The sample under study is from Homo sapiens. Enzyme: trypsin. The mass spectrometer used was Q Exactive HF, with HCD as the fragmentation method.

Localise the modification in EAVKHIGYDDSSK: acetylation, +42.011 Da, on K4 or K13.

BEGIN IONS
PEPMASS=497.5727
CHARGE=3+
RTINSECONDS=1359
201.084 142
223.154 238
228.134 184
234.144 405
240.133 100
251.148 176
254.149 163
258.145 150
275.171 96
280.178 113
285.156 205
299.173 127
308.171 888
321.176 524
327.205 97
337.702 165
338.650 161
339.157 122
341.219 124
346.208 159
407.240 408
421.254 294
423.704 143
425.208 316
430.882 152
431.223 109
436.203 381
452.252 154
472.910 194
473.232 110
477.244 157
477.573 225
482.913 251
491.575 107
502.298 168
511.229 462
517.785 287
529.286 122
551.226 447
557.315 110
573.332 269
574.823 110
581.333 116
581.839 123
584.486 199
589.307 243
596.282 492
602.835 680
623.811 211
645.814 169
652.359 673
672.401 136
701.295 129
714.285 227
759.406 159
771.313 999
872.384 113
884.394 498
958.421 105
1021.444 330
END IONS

Localization to K4 is in line with y3 at 321.176, y7 at 771.313 and y8 at 884.394; localization to K13 is not. Position of the modification: K4. Written out: EAVK(+42.01)HIGYDDSSK.

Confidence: fairly confident, 90%
Assignments:
* 234.144 = y2
* 321.176 = y3
* 436.203 = y4
* 551.226 = y5
* 714.285 = y6
* 771.313 = y7
* 884.394 = y8
* 1021.444 = y9
* 511.229 = y9++
* 596.282 = y10++
* 645.814 = y11++
* 430.882 = y11+++
* 201.084 = b2
* 452.252 = b4-H2O
* 589.307 = b5-H2O
* 759.406 = b7-H2O
* 491.575 = precursor-H2O+++
* 308.171 = internal HIG
* 341.219 = internal AVK(+42.01)
* 407.240 = internal VK(+42.01)H
* 421.254 = internal K(+42.01)HI